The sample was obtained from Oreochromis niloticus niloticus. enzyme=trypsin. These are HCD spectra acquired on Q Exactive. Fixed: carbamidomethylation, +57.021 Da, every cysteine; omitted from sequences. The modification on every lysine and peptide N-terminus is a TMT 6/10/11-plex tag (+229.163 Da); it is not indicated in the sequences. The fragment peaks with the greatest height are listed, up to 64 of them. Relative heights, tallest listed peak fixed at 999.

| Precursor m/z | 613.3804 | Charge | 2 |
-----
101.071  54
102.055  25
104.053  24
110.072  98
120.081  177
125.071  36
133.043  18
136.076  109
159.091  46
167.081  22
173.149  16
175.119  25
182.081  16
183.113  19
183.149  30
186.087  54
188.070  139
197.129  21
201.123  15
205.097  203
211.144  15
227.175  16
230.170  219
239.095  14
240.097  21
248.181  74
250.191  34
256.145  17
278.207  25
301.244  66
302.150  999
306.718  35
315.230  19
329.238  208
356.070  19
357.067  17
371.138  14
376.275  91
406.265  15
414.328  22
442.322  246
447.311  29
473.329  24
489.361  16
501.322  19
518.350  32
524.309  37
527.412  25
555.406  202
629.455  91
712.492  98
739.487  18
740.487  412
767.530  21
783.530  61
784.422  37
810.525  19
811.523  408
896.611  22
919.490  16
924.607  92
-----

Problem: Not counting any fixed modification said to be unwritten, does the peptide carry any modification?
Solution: No, nothing to report.

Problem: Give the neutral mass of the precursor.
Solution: The value is 1224.746 Da, the product of (m/z − 1.00728) and 2.

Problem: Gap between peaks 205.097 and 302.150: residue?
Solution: Taking the difference yields 97.053, in agreement with proline (P), residue mass 97.053.

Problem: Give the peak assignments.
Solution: 205.097: y1, 302.150: y2, 329.238: b1, 442.322: b2, 555.406: b3, 740.487: b5, 811.523: b6, 924.607: b7, 301.244: a1, 414.328: a2, 527.412: a3, 712.492: a5, 783.530: a6, 896.611: a7, 183.149: int. LP-28, 186.087: int. GQ, 211.144: int. LP, 227.175: int. LL, 101.071: Q immonium, 159.091: W immonium, 230.170: tag ion

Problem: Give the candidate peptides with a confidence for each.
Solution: VLLGQALPW
Reliability: 99%